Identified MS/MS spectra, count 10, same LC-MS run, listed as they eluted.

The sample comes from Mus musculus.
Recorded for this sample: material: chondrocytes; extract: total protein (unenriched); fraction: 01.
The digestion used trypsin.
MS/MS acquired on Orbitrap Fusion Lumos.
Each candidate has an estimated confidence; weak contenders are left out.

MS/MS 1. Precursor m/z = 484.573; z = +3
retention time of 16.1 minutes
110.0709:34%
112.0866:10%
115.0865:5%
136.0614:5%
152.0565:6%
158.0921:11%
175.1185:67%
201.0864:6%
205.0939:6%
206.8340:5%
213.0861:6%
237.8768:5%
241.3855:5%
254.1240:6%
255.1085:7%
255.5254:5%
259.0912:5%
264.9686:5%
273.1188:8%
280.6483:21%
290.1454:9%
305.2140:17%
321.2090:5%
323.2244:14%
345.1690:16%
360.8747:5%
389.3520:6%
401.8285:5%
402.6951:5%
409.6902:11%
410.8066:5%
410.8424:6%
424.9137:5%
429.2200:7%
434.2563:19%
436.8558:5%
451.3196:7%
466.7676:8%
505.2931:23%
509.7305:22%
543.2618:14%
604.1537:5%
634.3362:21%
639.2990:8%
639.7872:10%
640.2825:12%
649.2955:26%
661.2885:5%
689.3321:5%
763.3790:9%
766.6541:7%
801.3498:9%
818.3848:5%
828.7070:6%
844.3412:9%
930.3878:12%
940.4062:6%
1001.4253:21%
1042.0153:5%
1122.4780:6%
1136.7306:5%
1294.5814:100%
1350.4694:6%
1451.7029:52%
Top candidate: [+304.2071]-EAEEENRDR [very high]
Fragment matches: 175.1185 -> y1, 1451.7029 -> precursor, 505.2931 -> b2, 509.7305 -> y8(2+), 280.6483 -> y4(2+), 1001.4253 -> y8-NH3, 634.3362 -> b3, 434.2563 -> b1, 305.2140 -> intact tag, 345.1690 -> y5(2+), 543.2618 -> y4-NH3, 930.3878 -> y7-NH3, 158.0921 -> y1-NH3, 409.6902 -> y6(2+), 112.0866 -> immonium R-NH3, 801.3498 -> y6-NH3, 290.1454 -> y2, 763.3790 -> b4, 273.1188 -> y2-NH3, 639.2990 -> b8(2+), 429.2200 -> y3-NH3, 201.0864 -> int. AE, 689.3321 -> y5, 259.0912 -> int. EE

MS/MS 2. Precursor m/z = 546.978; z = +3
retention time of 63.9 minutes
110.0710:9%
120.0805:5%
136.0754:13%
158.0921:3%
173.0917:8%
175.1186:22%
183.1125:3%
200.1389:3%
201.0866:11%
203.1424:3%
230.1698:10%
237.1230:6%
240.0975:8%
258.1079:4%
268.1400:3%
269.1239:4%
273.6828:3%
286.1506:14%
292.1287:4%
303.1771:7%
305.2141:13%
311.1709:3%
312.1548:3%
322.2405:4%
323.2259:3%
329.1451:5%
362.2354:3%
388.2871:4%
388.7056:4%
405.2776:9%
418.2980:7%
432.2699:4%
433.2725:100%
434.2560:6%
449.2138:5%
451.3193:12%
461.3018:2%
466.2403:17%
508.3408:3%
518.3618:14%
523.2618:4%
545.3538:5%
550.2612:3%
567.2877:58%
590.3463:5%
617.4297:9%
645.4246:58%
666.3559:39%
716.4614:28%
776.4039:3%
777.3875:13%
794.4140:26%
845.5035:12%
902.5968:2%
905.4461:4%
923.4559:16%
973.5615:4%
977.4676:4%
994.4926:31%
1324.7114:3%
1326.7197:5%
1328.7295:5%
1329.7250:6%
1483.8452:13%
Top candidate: [+304.2071]-QLVAEQVTYQR [very high]
Fragment matches: 433.2725 -> b1, 645.4246 -> b3, 567.2877 -> y4, 666.3559 -> y5, 994.4926 -> y8, 716.4614 -> b4, 794.4140 -> y6, 175.1186 -> y1, 466.2403 -> y3, 923.4559 -> y7, 518.3618 -> a2, 286.1506 -> y2-NH3, 136.0754 -> immonium Y, 777.3875 -> y6-NH3, 305.2141 -> intact tag, 845.5035 -> b5, 201.0866 -> int. AE, 405.2776 -> a1, 617.4297 -> a3, 240.0975 -> int. EQ-H2O, 173.0917 -> int. AE-CO, 303.1771 -> y2, 449.2138 -> y3-NH3, 329.1451 -> int. AEQ, 258.1079 -> int. EQ, 292.1287 -> int. YQ, 388.7056 -> y6-H2O(2+), 977.4676 -> y8-NH3, 973.5615 -> b6, 905.4461 -> y7-H2O, 158.0921 -> y1-NH3, 550.2612 -> y4-NH3, 776.4039 -> y6-H2O

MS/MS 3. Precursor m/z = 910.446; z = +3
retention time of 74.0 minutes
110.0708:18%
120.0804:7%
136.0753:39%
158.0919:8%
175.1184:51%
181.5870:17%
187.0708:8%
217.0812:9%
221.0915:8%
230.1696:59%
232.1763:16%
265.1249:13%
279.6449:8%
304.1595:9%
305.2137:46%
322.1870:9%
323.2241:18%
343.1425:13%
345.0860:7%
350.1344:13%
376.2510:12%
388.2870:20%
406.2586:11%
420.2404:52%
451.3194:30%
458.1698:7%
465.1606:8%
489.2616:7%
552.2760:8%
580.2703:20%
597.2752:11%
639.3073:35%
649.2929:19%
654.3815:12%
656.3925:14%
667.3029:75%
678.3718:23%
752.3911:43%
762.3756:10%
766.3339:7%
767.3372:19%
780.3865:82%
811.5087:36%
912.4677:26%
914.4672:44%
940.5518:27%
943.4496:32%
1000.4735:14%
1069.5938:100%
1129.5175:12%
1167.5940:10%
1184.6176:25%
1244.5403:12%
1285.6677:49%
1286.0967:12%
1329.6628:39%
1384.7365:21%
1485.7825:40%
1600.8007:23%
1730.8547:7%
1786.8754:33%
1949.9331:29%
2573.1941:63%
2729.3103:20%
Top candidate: [+304.2071]-DC[+57.0215]SIYGEDTVTDEEGK[+304.2071]FR [very high]
Fragment matches: 1069.5938 -> y6, 780.3865 -> b4, 667.3029 -> b3, 420.2404 -> b1, 175.1184 -> y1, 1285.6677 -> y8, 305.2137 -> intact tag, 752.3911 -> a4, 1485.7825 -> y10, 136.0753 -> immonium Y, 811.5087 -> y4, 639.3073 -> a3, 1786.8754 -> y13, 943.4496 -> b5, 1949.9331 -> y14, 940.5518 -> y5, 1184.6176 -> y7, 1600.8007 -> y11, 1384.7365 -> y9, 2729.3103 -> precursor, 580.2703 -> b2, 649.2929 -> b3-H2O, 1000.4735 -> b6, 350.1344 -> int. YGE, 1129.5175 -> b7, 1244.5403 -> b8, 406.2586 -> y4(2+), 762.3756 -> b4-H2O, 1167.5940 -> y7-NH3, 322.1870 -> y2, 217.0812 -> int. DT, 158.0919 -> y1-NH3, 552.2760 -> a2, 221.0915 -> int. YG, 465.1606 -> int. YGED, 187.0708 -> int. GE, 120.0804 -> immonium F

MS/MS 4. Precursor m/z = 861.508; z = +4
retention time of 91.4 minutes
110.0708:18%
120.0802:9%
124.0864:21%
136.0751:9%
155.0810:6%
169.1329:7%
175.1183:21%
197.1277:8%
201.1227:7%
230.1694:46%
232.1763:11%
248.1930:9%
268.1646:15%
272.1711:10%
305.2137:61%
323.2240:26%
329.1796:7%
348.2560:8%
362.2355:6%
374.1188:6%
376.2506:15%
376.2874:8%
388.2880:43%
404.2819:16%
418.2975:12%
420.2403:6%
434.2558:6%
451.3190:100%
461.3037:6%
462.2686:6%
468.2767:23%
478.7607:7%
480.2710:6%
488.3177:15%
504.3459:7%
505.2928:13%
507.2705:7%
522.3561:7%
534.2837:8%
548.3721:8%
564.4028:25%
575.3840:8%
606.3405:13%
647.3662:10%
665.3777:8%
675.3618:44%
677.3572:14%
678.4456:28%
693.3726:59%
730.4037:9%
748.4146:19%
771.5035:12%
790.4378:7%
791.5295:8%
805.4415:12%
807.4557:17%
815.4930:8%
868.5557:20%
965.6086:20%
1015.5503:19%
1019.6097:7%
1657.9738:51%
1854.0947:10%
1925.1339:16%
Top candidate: [+304.2071]-AETSPPPVAAK[+304.2071]PVALPGSQGTSLNLK[+304.2071] [very high]
Fragment matches: 451.3190 -> y1, 305.2137 -> intact tag, 693.3726 -> b4, 1657.9738 -> b11, 675.3618 -> b4-H2O, 678.4456 -> y3, 564.4028 -> y2, 868.5557 -> int. PPVAAK[+304.2071], 1925.1339 -> b14, 376.2506 -> b1, 268.1646 -> int. PVA, 505.2928 -> b2, 606.3405 -> b3, 771.5035 -> int. PVAAK[+304.2071], 1854.0947 -> b13, 791.5295 -> y4, 348.2560 -> a1, 665.3777 -> a4, 575.3840 -> int. AAK[+304.2071], 1019.6097 -> b15(2+), 462.2686 -> int. PPPVA

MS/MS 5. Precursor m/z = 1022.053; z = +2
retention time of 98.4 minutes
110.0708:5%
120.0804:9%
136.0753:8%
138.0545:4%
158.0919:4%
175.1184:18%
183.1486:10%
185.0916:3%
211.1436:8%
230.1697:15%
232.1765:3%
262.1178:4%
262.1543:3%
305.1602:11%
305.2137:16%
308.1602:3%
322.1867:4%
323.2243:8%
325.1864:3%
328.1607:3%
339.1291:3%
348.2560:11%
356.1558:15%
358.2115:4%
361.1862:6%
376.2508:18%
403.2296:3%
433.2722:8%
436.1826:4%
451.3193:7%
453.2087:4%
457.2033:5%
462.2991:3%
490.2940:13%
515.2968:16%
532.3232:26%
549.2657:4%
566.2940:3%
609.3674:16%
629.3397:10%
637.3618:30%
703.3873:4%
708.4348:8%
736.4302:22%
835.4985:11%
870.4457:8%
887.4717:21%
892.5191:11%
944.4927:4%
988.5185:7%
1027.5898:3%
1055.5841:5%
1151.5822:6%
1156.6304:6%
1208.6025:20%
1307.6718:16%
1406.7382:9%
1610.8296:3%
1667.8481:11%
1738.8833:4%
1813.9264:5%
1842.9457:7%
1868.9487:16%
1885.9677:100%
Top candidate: [+304.2071]-AGGFVVGYTPSGNPIFR [very high]
Fragment matches: 637.3618 -> b4, 532.3232 -> y4, 736.4302 -> b5, 887.4717 -> y8, 1208.6025 -> y11, 376.2508 -> b1, 175.1184 -> y1, 1307.6718 -> y12, 305.2137 -> intact tag, 515.2968 -> y4-NH3, 609.3674 -> a4, 356.1558 -> int. PSGN, 490.2940 -> b3, 305.1602 -> y2-NH3, 835.4985 -> b6, 348.2560 -> a1, 892.5191 -> b7, 1667.8481 -> y16, 629.3397 -> y5-NH3, 183.1486 -> int. PI-CO, 1406.7382 -> y13, 120.0804 -> immonium F, 433.2722 -> b2, 708.4348 -> a5, 211.1436 -> int. PI, 136.0753 -> immonium Y, 870.4457 -> y8-NH3, 988.5185 -> y9, 1151.5822 -> y10, 1156.6304 -> b9, 361.1862 -> int. GGFV, 1055.5841 -> b8, 703.3873 -> y6, 453.2087 -> int. PSGNP, 322.1867 -> y2, 158.0919 -> y1-NH3, 358.2115 -> int. PIF, 262.1178 -> int. GGF, 1027.5898 -> a8, 325.1864 -> int. NPI, 1610.8296 -> y15, 185.0916 -> int. PS, 566.2940 -> int. PSGNPI, 462.2991 -> a3

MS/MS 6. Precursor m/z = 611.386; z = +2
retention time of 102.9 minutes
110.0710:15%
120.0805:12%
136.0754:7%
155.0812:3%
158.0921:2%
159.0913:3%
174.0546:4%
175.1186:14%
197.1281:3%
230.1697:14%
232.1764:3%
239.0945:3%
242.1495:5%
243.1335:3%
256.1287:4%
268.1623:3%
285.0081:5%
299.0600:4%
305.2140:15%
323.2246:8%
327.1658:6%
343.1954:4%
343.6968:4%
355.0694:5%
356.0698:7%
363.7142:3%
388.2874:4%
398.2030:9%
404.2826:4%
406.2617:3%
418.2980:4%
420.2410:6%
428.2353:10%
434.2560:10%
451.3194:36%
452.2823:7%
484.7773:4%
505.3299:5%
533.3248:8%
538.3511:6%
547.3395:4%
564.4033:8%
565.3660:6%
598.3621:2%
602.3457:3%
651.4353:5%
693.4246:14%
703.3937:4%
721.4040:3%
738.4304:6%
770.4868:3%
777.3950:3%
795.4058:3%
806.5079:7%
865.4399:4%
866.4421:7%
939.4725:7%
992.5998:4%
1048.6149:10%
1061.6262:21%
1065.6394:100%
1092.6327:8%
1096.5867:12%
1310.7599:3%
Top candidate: [+304.2071]-FLQILQR [high]
Fragment matches: 305.2140 -> intact tag, 175.1186 -> y1, 693.4246 -> b3, 120.0805 -> immonium F, 806.5079 -> b4, 452.2823 -> b1, 565.3660 -> b2, 770.4868 -> y6, 158.0921 -> y1-NH3

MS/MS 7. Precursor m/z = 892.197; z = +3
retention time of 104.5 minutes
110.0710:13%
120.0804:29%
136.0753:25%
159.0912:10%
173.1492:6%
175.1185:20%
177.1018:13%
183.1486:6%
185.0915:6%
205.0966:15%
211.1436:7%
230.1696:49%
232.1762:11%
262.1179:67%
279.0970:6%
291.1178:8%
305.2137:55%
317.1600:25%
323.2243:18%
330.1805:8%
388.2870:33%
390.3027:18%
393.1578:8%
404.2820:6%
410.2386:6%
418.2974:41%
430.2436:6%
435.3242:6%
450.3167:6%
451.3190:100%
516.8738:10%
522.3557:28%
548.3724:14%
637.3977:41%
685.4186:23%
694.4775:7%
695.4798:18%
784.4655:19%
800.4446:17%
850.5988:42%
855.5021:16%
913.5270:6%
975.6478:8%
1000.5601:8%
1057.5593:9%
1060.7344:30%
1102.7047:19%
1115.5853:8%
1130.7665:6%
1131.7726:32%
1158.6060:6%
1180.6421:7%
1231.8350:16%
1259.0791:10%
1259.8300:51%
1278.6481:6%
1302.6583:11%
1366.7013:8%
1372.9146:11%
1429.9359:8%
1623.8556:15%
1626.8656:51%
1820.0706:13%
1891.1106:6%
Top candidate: [+304.2071]-LK[+304.2071]PLAQIGSTSDAFWK[+304.2071] [very high]
Fragment matches: 451.3190 -> y1, 305.2137 -> intact tag, 1259.8300 -> b6, 850.5988 -> b2, 418.2974 -> b1, 637.3977 -> y2, 1131.7726 -> b5, 1060.7344 -> b4, 120.0804 -> immonium F, 522.3557 -> b4-NH3(2+), 784.4655 -> y3, 390.3027 -> a1, 855.5021 -> y4, 1231.8350 -> a6, 1820.0706 -> b12, 1302.6583 -> y9, 1372.9146 -> b7, 159.0912 -> immonium W, 1057.5593 -> y6, 1429.9359 -> b8, 211.1436 -> int. PL, 1158.6060 -> y7, 410.2386 -> int. PLAQ, 1891.1106 -> b13, 183.1486 -> int. PL-CO

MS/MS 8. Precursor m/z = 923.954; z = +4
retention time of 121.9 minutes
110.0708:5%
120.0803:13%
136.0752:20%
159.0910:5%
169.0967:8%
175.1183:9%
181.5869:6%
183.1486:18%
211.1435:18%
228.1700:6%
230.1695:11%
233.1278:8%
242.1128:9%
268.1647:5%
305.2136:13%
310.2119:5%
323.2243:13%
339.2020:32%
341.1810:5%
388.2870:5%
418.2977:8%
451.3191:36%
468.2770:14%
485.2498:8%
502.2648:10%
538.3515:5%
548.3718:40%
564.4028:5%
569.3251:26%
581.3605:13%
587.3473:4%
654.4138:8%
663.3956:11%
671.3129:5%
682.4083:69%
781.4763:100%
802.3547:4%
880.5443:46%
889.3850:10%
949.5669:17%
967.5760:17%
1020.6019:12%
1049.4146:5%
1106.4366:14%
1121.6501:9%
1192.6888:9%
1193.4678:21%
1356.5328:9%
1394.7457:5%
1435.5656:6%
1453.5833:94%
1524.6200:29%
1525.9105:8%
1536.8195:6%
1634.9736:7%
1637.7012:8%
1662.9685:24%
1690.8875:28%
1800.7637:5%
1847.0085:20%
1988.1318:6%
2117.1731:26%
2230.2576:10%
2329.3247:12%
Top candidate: [+304.2071]-YTIVVSATASDAAPLQYLAPYSGC[+57.0215]SMGEYFR [very high]
Fragment matches: 781.4763 -> b4, 1453.5833 -> y12, 682.4083 -> b3, 880.5443 -> b5, 339.2020 -> int. PLQ, 1524.6200 -> y13, 569.3251 -> b2, 1193.4678 -> y10, 136.0752 -> immonium Y, 211.1435 -> int. PL, 183.1486 -> int. PL-CO, 967.5760 -> b6, 949.5669 -> b6-H2O, 468.2770 -> b1, 1106.4366 -> y9, 305.2136 -> intact tag, 120.0803 -> immonium F, 1020.6019 -> b7-H2O, 889.3850 -> y7, 502.2648 -> int. PLQY, 1356.5328 -> y11, 1121.6501 -> b8-H2O, 175.1183 -> y1, 1192.6888 -> b9-H2O, 654.4138 -> a3, 1637.7012 -> y14, 169.0967 -> int. AP, 485.2498 -> y3, 1435.5656 -> y12-H2O, 1536.8195 -> b13-H2O, 1394.7457 -> b11-H2O, 1049.4146 -> y8, 671.3129 -> y5, 1800.7637 -> y15, 802.3547 -> y6

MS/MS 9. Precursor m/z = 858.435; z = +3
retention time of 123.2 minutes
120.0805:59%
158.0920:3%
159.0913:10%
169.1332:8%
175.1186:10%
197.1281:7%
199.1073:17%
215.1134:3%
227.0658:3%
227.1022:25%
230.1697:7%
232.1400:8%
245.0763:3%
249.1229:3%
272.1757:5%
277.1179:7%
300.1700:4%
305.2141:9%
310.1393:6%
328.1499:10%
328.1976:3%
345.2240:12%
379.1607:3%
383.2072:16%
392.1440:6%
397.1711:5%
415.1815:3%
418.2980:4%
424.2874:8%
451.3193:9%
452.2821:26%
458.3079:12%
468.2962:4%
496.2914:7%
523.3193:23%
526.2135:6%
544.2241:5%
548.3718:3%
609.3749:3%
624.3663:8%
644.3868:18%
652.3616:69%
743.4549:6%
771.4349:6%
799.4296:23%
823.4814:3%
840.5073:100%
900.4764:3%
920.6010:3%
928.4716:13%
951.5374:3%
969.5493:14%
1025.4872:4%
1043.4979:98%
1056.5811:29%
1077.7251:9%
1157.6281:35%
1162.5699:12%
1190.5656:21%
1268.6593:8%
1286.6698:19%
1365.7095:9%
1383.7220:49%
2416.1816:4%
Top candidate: [+304.2071]-FAEFEDFPETSEPVWILGR [very high]
Fragment matches: 840.5073 -> y7, 1043.4979 -> b6, 652.3616 -> b3, 120.0805 -> immonium F, 1383.7220 -> y12, 1157.6281 -> y10, 1056.5811 -> y9, 452.2821 -> b1, 227.1022 -> int. PE, 799.4296 -> b4, 523.3193 -> b2, 1190.5656 -> b7, 1286.6698 -> y11, 644.3868 -> y5, 199.1073 -> int. PE-CO, 383.2072 -> int. PVW, 969.5493 -> y8, 928.4716 -> b5, 345.2240 -> y3, 458.3079 -> y4, 1162.5699 -> a7, 328.1499 -> int. PET, 175.1186 -> y1, 159.0913 -> immonium W, 305.2141 -> intact tag, 1365.7095 -> y12-H2O, 624.3663 -> a3, 1268.6593 -> y11-H2O, 169.1332 -> int. PV-CO, 232.1400 -> y2, 424.2874 -> a1, 496.2914 -> int. PVWI, 197.1281 -> int. PV, 277.1179 -> int. EF, 392.1440 -> int. FED, 310.1393 -> int. PET-H2O, 771.4349 -> a4, 743.4549 -> y6, 272.1757 -> int. WI-CO, 544.2241 -> int. PETSE, 300.1700 -> int. WI, 1025.4872 -> b6-H2O, 951.5374 -> y8-H2O, 328.1976 -> y3-NH3, 823.4814 -> y7-NH3, 227.0658 -> int. ED-H2O, 158.0920 -> y1-NH3, 245.0763 -> int. ED, 249.1229 -> int. EF-CO, 609.3749 -> int. PVWIL, 415.1815 -> int. PETS, 900.4764 -> a5, 215.1134 -> y2-NH3

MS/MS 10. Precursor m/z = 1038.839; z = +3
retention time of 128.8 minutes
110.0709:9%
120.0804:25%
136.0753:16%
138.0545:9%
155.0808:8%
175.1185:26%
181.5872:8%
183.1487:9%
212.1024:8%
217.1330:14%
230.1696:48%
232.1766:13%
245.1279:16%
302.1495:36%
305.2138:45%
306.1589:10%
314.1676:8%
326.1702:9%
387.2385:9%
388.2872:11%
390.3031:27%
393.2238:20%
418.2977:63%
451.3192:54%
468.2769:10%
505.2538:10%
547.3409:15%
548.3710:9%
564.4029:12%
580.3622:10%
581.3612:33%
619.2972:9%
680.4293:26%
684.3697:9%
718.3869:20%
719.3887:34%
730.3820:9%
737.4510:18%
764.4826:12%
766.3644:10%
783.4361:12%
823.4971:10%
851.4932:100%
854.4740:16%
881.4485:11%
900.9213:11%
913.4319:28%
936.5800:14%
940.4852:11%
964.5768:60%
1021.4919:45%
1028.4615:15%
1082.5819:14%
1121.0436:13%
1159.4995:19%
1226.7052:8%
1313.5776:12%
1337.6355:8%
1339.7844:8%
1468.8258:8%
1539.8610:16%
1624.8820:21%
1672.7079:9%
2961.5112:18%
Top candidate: [+304.2071]-LYVGNIPFGITEEAM[+15.9949]MDFFNAQMR [high]
Fragment matches: 851.4932 -> b5, 418.2977 -> b1, 964.5768 -> b6, 305.2138 -> intact tag, 302.1495 -> int. PFG, 581.3612 -> b2, 913.4319 -> y7, 390.3031 -> a1, 175.1185 -> y1, 680.4293 -> b3, 120.0804 -> immonium F, 1159.4995 -> y9, 737.4510 -> b4, 136.0753 -> immonium Y, 1028.4615 -> y8, 936.5800 -> a6, 1313.5776 -> y11-CH4SO, 823.4971 -> a5, 766.3644 -> y6, 505.2538 -> y4, 306.1589 -> y2, 1672.7079 -> y14-CH4SO, 619.2972 -> y5